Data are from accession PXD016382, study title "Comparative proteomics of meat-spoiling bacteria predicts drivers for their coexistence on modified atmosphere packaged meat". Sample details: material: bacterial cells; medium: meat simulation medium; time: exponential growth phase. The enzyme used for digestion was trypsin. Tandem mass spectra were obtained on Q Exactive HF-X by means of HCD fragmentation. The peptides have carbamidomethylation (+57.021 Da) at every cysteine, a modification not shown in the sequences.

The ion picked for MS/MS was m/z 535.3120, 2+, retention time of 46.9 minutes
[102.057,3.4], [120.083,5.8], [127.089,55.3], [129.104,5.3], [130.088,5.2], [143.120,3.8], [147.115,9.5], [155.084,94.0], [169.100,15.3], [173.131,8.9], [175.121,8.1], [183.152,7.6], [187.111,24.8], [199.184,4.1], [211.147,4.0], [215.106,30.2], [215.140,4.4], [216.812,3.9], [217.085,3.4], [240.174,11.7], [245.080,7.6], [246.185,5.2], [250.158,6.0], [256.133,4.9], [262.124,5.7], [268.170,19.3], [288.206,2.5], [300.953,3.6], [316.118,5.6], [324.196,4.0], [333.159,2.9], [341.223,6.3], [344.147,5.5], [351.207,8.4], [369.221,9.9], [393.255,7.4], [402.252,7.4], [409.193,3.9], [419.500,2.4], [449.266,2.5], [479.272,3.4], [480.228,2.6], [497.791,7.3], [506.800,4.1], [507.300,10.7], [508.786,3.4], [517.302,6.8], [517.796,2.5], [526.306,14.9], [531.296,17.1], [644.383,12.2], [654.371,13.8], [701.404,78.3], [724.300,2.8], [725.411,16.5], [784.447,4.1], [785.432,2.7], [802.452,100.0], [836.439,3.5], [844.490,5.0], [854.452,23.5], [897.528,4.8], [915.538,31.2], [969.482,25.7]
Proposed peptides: {"GPLTGLENIR": "very strong"}
Mods: none | Calculated monoisotopic mass: 1068.5928 Da | Error: +15.6 ppm | Intensity explained: 64% | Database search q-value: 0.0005 | Neutral mass: 1068.609 Da | Order taken from the database: none
Fragment matches: 102.06 [imm(E)] | 127.09 [a2] | 155.08 [b2] | 175.12 [y1] | 183.15 [int PL-CO] | 211.15 [int PL] | 215.14 [int LT] | 240.17 [a3] | 250.16 [b3-H2O] | 268.17 [b3] | 288.21 [y2] | 341.22 [a4] | 351.21 [y6^2+] | 369.22 [b4] | 402.25 [y3] | 449.27 [y8-H2O^2+] | 497.79 [y9-H2O^2+] | 506.80 [y9^2+] | 526.31 [prec-H2O^2+] | 531.30 [y4] | 644.38 [y5] | 701.40 [y6] | 784.45 [y7-H2O] | 785.43 [y7-NH3] | 802.45 [y7] | 897.53 [y8-H2O] | 915.54 [y8]